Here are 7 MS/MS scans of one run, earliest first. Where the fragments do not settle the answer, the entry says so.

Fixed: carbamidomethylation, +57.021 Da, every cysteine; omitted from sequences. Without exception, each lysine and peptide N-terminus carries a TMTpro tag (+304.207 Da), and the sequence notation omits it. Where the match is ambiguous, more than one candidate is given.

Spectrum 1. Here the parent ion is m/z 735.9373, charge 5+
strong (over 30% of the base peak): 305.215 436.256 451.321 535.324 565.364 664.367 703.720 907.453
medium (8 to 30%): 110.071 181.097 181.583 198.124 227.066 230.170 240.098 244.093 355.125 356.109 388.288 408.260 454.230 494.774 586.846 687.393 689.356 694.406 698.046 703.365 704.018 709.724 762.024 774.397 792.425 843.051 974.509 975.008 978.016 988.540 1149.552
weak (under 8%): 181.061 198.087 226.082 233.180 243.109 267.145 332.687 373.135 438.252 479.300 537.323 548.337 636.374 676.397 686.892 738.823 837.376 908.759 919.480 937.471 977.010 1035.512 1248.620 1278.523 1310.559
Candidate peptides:
#1 MVEQDAGNVHS(ph)NNRDQNSNEPM(ox)NENK, probability 55%
#2 MVEQDAGNVHSNNRDQNS(ph)NEPM(ox)NENK, probability 35%
Annotated peaks (best match):
Imm-H 110.071
internal QN 243.109
internal QD 244.093
whole tag 305.215
internal EQD-H2O 355.125
internal EQD 373.135
a1 408.260
b1 436.256
y1 451.321
b2 535.324
y2-NH3 548.337
y2 565.364
a3 636.374
b3 664.367
y3-H2O 676.397
y3 694.406
b4 792.425
b5 907.453
y5-H2O 937.471
y6-CH4SO 988.540
b7 1035.512
b8 1149.552
b9 1248.620

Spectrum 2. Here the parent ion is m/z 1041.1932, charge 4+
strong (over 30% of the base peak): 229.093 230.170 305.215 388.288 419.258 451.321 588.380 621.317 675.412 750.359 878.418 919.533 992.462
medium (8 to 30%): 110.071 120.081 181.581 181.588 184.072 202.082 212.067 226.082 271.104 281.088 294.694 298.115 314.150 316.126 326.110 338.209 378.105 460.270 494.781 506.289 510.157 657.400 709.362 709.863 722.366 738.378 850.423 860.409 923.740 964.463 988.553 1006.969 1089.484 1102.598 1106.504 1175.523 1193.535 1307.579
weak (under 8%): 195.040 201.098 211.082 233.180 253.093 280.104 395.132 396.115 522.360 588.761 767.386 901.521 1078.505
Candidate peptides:
#1 NSDEQNNSNNNNNNSSSSNFCSNNNS(ph)PFSHK, probability 99%
Annotated peaks:
Imm-H 110.071
Imm-F 120.081
internal NS-H2O 184.072
internal NN-CO 201.098
internal NS 202.082
internal NN 229.093
y2^2 294.694
internal NNS-H2O 298.115
whole tag 305.215
internal NNS 316.126
y3^2 338.209
b1 419.258
y1 451.321
y5^2 460.270
y6-H3PO4^2 494.781
b2 506.289
y2 588.380
b3 621.317
y3-H2O 657.400
y3 675.412
y10-H3PO4^2 709.362
y10-H3PO4^2 13C 709.863
a4 722.366
b4 750.359
a5 850.423
b5-H2O 860.409
b5 878.418
y5-H2O 901.521
y5 919.533
a6 964.463
y6-H3PO4 988.553
b6 992.462
y15-H3PO4^2 1006.969
a7 1078.505
b7-NH3 1089.484
y7-H3PO4 1102.598
b7 1106.504
b8-H2O 1175.523
b8 1193.535
b9 1307.579

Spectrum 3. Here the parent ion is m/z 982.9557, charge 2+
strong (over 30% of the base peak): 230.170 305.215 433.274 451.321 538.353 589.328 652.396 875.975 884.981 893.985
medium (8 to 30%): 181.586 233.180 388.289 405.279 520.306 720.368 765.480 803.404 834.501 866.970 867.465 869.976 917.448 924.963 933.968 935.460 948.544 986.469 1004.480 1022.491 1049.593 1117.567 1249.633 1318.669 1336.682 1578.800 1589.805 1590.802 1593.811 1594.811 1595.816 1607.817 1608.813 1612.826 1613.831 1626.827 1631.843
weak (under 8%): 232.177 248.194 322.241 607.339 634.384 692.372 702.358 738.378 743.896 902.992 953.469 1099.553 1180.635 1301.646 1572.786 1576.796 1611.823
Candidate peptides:
#1 QSS(ph)MTNS(ph)INSK, probability 80%
#2 QSSMT(ph)NS(ph)INSK, probability 20%
Annotated peaks (best match):
whole tag 305.215
a1 405.279
b1 433.274
y1 451.321
b2 520.306
y2 538.353
b3-H3PO4 589.328
y3-H2O 634.384
y3 652.396
b4-H3PO4 720.368
y4 765.480
y5-H3PO4 834.501
p-H3PO4^2 933.968
b6-H3PO4 935.460
y6-H3PO4 948.544
y7-H3PO4 1049.593
y8-H3PO4 1180.635

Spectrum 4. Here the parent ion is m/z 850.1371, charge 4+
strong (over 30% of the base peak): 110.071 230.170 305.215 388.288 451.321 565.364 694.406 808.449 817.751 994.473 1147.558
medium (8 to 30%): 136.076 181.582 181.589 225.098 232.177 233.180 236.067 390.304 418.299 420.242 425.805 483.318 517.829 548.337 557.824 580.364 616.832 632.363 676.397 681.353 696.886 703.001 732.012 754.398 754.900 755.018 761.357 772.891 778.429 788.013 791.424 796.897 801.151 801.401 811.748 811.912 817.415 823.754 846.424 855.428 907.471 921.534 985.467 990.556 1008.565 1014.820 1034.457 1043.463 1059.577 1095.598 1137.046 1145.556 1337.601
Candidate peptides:
#1 IKDS(ph)NDEDDSY(ph)DHSSINENK, probability 60%
#2 IKDS(ph)NDEDDS(ph)YDHSSINENK, probability 35%
Annotated peaks (best match):
Imm-H 110.071
Imm-Y 136.076
internal HS 225.098
whole tag 305.215
a1 390.304
b1 418.299
b2^2 425.805
y1 451.321
b3^2 483.318
b4-H3PO4^2 517.829
y2-NH3 548.337
y2 565.364
y8^2 616.832
b6-H3PO4^2 632.363
y3-H2O 676.397
b6^2 681.353
y3 694.406
b7-H3PO4^2 696.886
b8-H3PO4^2 754.398
b8-H3PO4^2 13C 754.900
y4-NH3 791.424
y4 808.449
b9-H3PO4^2 811.912
b10-H3PO4^2 855.428
y5 921.534
y6-H2O 990.556
y6 1008.565
b12-H3PO4^2 1034.457
y7 1095.598

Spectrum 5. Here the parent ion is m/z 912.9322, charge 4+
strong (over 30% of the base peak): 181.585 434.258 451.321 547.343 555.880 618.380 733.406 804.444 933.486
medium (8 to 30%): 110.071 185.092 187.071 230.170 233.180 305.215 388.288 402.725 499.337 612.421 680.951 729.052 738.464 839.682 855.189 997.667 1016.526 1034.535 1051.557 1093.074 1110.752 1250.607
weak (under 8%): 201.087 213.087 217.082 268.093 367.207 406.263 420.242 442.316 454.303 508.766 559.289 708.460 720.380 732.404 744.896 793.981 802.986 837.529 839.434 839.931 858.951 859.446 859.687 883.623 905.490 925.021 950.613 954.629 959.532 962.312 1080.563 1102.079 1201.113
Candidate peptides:
#1 ELADAETTDTS(ph)DS(ph)EDEDHIINKK, probability 65%
#2 ELADAETTDT(ph)SDS(ph)EDEDHIINKK, probability 20%
#3 ELADAETT(ph)DTSDS(ph)EDEDHIINKK, probability 5%
Annotated peaks (best match):
Imm-H 110.071
internal AD 187.071
internal AE 201.087
internal TD 217.082
whole tag 305.215
a1 406.263
b1 434.258
y2^2 442.316
y1 451.321
y6^3 454.303
y3^2 499.337
b2 547.343
y4^2 555.880
y5^2 612.421
b3 618.380
y6^2 680.951
b4 733.406
y7^2 738.464
y8-H2O^2 793.981
y8^2 802.986
b5 804.444
y2 883.623
a6 905.490
y10^2 925.021
b6 933.486
y11-H3PO4^2 959.532
y3 997.667
b7-H2O 1016.526
b7 1034.535
y4 1110.752
b9 1250.607

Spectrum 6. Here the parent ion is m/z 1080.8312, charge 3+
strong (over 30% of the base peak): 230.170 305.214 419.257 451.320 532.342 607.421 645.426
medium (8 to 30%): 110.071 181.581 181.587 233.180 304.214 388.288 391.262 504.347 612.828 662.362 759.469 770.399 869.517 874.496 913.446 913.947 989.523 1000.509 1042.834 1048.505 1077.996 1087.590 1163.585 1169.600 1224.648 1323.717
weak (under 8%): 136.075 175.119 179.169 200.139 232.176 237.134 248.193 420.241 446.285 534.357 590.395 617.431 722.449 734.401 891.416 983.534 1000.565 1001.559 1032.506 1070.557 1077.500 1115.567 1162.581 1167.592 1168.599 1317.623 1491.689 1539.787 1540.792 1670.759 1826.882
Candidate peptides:
#1 NILNDDGS(ph)SDGNDTDVHSMFDRK, probability 70%
#2 NILNDDGSS(ph)DGNDTDVHSMFDRK, probability 30%
Annotated peaks (best match):
Imm-H 110.071
internal VH 237.134
y2^2 304.214
whole tag 305.214
a1 391.262
b1 419.257
y1 451.320
a2 504.347
b2 532.342
y2-NH3 590.395
y2 607.421
y7^2 612.828
a3 617.431
b3 645.426
y8^2 662.362
y3 722.449
b4 759.469
y10^2 770.399
y4 869.517
b5 874.496
y13^2 913.446
y13^2 13C 913.947
y5-NH3 983.534
b6 989.523
y5 1000.565
y6-NH3 1070.557
y17-H3PO4^2 1077.500
y17-H3PO4^2 13C 1077.996
y6 1087.590
b8-H3PO4 1115.567
y7 1224.648
b10-H3PO4 1317.623
y8 1323.717
y10 1539.787
y10 13C 1540.792

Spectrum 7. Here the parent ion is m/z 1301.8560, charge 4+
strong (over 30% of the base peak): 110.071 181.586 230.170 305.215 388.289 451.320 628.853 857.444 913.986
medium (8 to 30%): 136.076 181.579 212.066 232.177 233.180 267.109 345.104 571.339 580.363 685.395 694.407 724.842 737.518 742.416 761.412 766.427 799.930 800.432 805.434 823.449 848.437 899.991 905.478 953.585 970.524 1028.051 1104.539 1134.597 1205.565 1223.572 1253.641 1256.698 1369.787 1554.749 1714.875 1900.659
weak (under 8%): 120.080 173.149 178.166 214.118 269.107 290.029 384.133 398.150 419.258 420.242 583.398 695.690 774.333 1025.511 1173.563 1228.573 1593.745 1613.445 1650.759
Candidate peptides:
#1 KSETSDINDDLINVDMHEFS(ph)NNEKDES(ph)SDENEK, probability 95%
#2 KSETSDINDDLINVDMHEFS(ph)NNEKDESS(ph)DENEK, probability 5%
Annotated peaks (best match):
Imm-H 110.071
Imm-F 120.080
internal NV 214.118
internal HE 267.109
internal MH 269.107
whole tag 305.215
internal NDD 345.104
internal DMH 384.133
internal MHE 398.150
y1 451.320
b5^2 571.339
y2 580.363
b6^2 628.853
b7^2 685.395
y3 694.407
b1 737.518
b8^2 742.416
b9^2 799.930
b9^2 13C 800.432
y4-H2O 805.434
y4 823.449
b10-H2O^2 848.437
b10^2 857.444
b11-NH3^2 905.478
b11^2 913.986
b3 953.585
b12^2 970.524
y6 1025.511
b15^2 1134.597
y8-H3PO4 1223.572
b6 1256.698
b7 1369.787

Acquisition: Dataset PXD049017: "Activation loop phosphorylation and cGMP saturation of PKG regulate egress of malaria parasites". Sampled organism(s): Plasmodium falciparum 3D7. Experimental condition: strain: 3D7; material: schizonts; treatment: compound 2 for 2 h then washout for 15 min; extract: phosphopeptides (SMOAC TiO2 and Fe-NTA), high pH reversed-phase fraction; tmt mix: PKG-GFP control, pkg T695A and pkg T695E lines (rapamycin treated), 3 biological x 2 technical replicates; fraction: 4. The peptides come from proteins digested with trypsin. MS instrument: Orbitrap Eclipse | fragmentation: HCD.